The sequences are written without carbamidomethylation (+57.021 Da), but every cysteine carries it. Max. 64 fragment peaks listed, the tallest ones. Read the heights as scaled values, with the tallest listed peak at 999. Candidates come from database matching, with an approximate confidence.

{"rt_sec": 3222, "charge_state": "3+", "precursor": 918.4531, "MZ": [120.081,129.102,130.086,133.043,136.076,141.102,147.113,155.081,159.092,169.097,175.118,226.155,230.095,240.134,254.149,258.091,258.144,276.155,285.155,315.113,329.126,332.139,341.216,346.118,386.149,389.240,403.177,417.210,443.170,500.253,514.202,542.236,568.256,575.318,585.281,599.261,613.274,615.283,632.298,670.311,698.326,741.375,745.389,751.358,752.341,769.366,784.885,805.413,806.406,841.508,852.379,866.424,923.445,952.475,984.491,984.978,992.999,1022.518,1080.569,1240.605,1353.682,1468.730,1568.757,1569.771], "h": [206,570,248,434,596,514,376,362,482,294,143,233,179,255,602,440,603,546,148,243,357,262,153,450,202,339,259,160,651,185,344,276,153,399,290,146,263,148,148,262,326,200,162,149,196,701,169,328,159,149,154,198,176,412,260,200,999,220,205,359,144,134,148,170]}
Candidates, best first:
1) APCGQVGVPGVYTNLCKFTEWIEK - 0.98
Formula: C124H189N31O36S2; Precursor mass error: +0.8 ppm; Matched intensity: 82%; Backbone bonds with an ion: 19 of 23; Neutral mass: 2752.337 Da; Residues whose order the peaks leave open: A1-P2, G7-V8, T13-N14, T19-E20
Matched peaks: {"992.999": "y(16) 2+", "769.366": "b(8)", "443.170": "internal-PCGQ", "258.144": "y(2)-H2O", "254.149": "internal-GVP", "136.076": "imm Y", "129.102": "y(1)-H2O", "276.155": "y(2)", "141.102": "a(2)", "159.092": "imm W", "346.118": "internal-CGQ", "258.091": "internal-PC", "133.043": "imm C(cam)", "952.475": "y(7)", "575.318": "y(4)", "147.113": "y(1)", "155.081": "internal-PG", "1240.605": "y(9)", "329.126": "b(3)", "514.202": "b(5)", "389.240": "y(3)", "805.413": "y(6)", "169.097": "b(2)", "585.281": "a(6)", "542.236": "internal-PCGQV", "613.274": "b(6)", "984.491": "y(16)-NH3 2+", "130.086": "y(1)-NH3", "315.113": "internal-PCG", "1022.518": "b(11)", "120.081": "imm F", "1080.569": "y(8)", "386.149": "b(4)", "741.375": "a(8)", "866.424": "b(9)", "752.341": "b(8)-NH3", "230.095": "internal-PC-CO", "923.445": "b(10)", "1569.771": "y(12) 13C", "784.885": "y(12) 2+", "417.210": "internal-PGVY", "751.358": "b(8)-H2O", "1568.757": "y(12)", "285.155": "internal-GQV", "599.261": "internal-PCGQVG", "1353.682": "y(10)"}

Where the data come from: The sample: run type: standard. Precursors were fragmented using HCD. No biological sample was used; the peptides were synthesised.